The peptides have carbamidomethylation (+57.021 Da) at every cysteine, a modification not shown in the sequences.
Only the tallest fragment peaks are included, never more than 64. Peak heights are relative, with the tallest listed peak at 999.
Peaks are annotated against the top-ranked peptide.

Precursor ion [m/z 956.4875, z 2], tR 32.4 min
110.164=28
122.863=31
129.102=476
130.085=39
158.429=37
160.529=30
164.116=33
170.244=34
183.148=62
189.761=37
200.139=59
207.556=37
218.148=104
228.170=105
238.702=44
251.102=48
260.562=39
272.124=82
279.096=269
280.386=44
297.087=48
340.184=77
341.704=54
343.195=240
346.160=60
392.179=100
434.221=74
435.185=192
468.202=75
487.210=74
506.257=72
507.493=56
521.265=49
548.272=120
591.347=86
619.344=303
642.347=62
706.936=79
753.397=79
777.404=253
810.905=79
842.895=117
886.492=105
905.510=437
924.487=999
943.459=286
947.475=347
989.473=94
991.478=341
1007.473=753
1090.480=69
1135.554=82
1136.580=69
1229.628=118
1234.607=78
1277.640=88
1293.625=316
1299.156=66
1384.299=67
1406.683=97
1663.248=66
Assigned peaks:
218.148 y2+
434.221 y4+
521.265 y5+
1007.473 y9+
1135.554 y10+
1293.625 y12+
1406.683 y13+
842.895 y15++
228.170 b2+
343.195 b3+
506.257 b4+
619.344 b5+
777.404 b7+
905.510 b8+
129.102 y1-H2O+
130.085 y1-NH3+
200.139 y2-H2O+
989.473 y9-H2O+
1229.628 y12-CH4SO+
810.905 y15-CH4SO++
591.347 a5+
924.487 precursor-CH4SO++
947.475 precursor-H2O++
340.184 internal PLE
392.179 internal DYI
Possible identities:
1. VKDYISAKPLEM[Oxidation]SSEAK, probability 99%
Modifications: oxidation on M12
From protein: StAR-related lipid transfer protein 7, mitochondrial (STARD7, Q9NQZ5)
Location: 332-348
Species: Homo sapiens
Observed mass: 1910.960 Da
Stretches of unproven order: V1-K2, S6-A7, P9-M12, S14-E15, A16-K17

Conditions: Species: Homo sapiens. Proteins were cut into peptides with trypsin. Peptide fragmentation: HCD.